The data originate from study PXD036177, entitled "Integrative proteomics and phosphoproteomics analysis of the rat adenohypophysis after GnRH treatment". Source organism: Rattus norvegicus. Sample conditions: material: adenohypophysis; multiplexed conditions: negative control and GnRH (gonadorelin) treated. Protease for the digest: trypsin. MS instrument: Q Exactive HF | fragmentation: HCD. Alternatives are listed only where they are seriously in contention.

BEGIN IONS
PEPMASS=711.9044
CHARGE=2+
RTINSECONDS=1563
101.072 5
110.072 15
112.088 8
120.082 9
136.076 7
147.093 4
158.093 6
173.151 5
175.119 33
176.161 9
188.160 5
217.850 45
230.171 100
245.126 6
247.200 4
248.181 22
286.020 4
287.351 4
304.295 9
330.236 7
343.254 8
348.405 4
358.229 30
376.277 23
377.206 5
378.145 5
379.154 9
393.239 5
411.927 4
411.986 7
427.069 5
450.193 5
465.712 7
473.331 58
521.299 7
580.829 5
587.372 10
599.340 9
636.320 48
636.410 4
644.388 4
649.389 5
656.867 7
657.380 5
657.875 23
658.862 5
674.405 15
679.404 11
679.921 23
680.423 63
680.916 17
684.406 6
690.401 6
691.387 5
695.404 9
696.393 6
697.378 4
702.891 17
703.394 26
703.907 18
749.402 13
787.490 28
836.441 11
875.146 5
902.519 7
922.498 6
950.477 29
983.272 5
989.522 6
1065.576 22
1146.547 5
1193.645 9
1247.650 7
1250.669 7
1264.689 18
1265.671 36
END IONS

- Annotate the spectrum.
  376.277  y1 +K[TMT6plex]
473.331  y2 +P
587.372  y3 +N
674.405  y4 +S
787.490  y5 +I
902.519  y6 +D
1065.576  y7 +Y
358.229  b1 +[TMT6plex]-Q
521.299  b2 +Y
636.320  b3 +D
749.402  b4 +I
836.441  b5 +S
950.477  b6 +N
657.380  y4-17
330.236  a1
702.891  prec-18^2+
703.394  prec-17^2+
101.072  Q immonium
136.076  Y immonium
230.171  tag ion

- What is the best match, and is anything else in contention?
  [TMT6plex]-QYDISNPK[TMT6plex]
Assignment confidence: 99%
Runners-up: none in contention

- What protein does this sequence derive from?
  Methanethiol oxidase (Selenbp1, Q8VIF7), residues 334 to 341.

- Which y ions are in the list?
  y1, y2, y3, y4, y5, y6 and y7.

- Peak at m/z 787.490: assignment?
  The signal at m/z 787.490 is annotated y5: the last 5 residues (ISNPK), charge 1+.